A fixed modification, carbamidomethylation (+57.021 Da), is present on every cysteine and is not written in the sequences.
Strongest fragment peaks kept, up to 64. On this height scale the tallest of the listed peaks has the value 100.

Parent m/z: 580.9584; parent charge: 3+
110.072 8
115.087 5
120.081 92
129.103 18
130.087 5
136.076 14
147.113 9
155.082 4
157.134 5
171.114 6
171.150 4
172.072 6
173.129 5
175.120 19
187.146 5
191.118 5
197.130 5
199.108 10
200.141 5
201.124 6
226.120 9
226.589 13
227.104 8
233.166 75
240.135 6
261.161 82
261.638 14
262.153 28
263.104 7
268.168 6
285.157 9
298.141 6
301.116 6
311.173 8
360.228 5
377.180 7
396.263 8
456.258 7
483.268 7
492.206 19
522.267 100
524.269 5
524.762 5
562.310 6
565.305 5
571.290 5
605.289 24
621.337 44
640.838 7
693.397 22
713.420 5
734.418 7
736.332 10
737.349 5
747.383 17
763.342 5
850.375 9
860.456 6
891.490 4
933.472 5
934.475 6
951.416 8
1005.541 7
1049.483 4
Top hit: KPGLPEAPTNMLDDSR [confident]
Calculated monoisotopic mass: 1739.8512 Da
Bonds covered: 10 of 15
Order taken from the database: K1-L4, P5-A7
Labelled peaks: y1 at 175.120, y2 at 262.153, y3 at 377.180, b4 at 396.263, y4 at 492.206, y5 at 605.289, b7 at 693.397, y6 at 736.332, y7 at 850.375, b9 at 891.490, y8 at 951.416, b10 at 1005.541

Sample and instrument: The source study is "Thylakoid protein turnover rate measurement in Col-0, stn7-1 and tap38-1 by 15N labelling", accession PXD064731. Sample: Arabidopsis thaliana. Thylakoid proteins reduced (TCEP), alkylated (iodoacetamide), trypsin in-solution digest, C18 desalting; nano-LC (Ultimate 3000, PepMap C18) on Orbitrap Exploris 240 with a long acetonitrile gradient; 15N metabolic labelling for turnover. Experimental condition: strain: Col-0; genotype: wild type; treatment: 15N metabolic labelling. The proteins were cleaved with trypsin. The mass spectrometer used was Orbitrap Exploris 240, with HCD as the fragmentation method.